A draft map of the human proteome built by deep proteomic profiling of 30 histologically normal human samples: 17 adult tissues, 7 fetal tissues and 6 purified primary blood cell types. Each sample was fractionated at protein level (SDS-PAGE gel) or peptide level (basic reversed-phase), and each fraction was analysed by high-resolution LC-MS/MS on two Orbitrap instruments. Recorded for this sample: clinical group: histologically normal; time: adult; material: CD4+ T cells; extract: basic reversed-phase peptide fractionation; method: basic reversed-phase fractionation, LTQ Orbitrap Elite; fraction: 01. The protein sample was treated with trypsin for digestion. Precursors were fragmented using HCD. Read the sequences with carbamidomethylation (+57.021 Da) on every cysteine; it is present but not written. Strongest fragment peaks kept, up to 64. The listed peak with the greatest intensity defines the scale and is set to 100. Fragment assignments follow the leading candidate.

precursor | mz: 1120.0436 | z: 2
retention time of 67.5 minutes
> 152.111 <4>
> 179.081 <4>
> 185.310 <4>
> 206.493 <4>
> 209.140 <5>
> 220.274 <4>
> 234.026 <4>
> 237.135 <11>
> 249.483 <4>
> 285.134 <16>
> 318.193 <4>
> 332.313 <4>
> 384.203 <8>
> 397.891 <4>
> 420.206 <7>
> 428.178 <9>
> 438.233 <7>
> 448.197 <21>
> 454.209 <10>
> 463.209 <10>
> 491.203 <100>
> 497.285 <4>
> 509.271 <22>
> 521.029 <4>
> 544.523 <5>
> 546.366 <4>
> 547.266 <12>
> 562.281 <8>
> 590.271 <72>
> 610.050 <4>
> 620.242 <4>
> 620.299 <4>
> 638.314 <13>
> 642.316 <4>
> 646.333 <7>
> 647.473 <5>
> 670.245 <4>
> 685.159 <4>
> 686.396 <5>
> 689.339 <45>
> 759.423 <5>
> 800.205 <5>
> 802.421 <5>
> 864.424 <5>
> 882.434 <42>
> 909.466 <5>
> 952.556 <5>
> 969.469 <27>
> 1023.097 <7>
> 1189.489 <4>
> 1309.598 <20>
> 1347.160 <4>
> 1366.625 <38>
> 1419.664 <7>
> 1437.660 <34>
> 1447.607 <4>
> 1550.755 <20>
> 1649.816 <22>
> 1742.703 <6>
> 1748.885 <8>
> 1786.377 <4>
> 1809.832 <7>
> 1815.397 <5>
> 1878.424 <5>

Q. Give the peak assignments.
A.
- 509.271: y5
- 638.314: y6
- 882.434: y8
- 969.469: y9
- 1309.598: y12
- 1366.625: y13
- 1437.660: y14
- 1550.755: y15
- 1649.816: y16
- 1748.885: y17
- 491.203: b3
- 590.271: b4
- 689.339: b5
- 802.421: b6
- 620.299: y6-H2O
- 864.424: y8-H2O
- 1419.664: y14-H2O
- 179.081: a1
- 463.209: a3
- 209.140: int. HV-CO
- 237.135: int. HV
- 285.134: int. FH
- 384.203: int. FHV
- 428.178: int. PQDS

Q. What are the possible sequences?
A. {"[Carbamyl]-YFHVVIAGPQDSPFEGGTFK": "very high"}

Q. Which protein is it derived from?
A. Ubiquitin-conjugating enzyme E2 N (UBE2N, P61088), residues 34 to 53.